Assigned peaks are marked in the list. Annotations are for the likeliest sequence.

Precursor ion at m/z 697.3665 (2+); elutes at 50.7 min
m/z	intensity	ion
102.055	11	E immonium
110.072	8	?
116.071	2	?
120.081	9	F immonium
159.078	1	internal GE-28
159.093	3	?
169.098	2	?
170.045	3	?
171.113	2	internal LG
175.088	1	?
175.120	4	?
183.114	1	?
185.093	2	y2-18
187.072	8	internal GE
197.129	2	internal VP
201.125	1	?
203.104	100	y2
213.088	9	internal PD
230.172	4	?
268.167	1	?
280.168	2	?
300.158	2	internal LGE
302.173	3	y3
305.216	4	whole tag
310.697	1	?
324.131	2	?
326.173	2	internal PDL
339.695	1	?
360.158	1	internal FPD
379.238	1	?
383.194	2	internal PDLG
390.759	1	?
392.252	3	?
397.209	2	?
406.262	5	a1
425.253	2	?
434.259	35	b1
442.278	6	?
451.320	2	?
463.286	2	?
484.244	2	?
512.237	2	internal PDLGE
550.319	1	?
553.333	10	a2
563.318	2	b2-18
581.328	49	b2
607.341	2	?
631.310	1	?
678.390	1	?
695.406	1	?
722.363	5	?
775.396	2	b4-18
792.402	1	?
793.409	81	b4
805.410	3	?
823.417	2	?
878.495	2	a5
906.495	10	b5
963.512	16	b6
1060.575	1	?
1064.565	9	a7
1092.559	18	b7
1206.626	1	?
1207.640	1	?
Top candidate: (tmtpro)-EFPDLGEVPS 0.99
PTMs: a TMTpro tag on the N-terminus
Molecular formula: C57[13C]7H97N11[15N]2O21
Monoisotopic mass: 1392.7098 Da
Explained intensity: 83%
Backbone bonds with an ion: 7 of 9
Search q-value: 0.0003
Protein: NCK-interacting protein with SH3 domain (Nckipsd, Q9ESJ4)
Location: 705-714
Organism: Mus musculus
Order taken from the database: P3-D4, P9-S10

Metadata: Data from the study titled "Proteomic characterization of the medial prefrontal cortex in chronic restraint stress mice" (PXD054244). Sample species: Mus musculus. Digested with trypsin. Run on Orbitrap Fusion Lumos.